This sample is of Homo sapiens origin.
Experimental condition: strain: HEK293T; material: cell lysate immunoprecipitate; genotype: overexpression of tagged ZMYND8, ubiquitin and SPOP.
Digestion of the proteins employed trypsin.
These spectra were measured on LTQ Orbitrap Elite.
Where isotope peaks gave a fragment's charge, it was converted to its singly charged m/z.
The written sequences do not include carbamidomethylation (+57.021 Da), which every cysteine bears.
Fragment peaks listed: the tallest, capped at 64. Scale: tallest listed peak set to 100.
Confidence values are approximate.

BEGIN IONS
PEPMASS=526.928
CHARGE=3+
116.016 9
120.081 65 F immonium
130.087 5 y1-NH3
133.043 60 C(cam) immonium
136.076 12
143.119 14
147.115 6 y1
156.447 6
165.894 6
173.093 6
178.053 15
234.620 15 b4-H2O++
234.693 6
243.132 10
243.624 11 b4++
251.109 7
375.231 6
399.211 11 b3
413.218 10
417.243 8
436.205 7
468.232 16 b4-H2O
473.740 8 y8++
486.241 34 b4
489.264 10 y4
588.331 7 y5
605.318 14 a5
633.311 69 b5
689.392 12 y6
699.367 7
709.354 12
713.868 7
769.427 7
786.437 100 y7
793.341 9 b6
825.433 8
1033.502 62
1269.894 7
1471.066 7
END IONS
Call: RNQSFCPTVNLDK - secure, 99%
Theoretical neutral mass: 1577.7620 Da
Intensity explained: 66%
Backbone bonds with an ion: 8 of 12
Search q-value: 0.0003
Protein match: Large ribosomal subunit protein uL15 (RPL27A, P46776)
Position in protein: 65-77
Taxon: Homo sapiens
Measured neutral mass: 1577.762 Da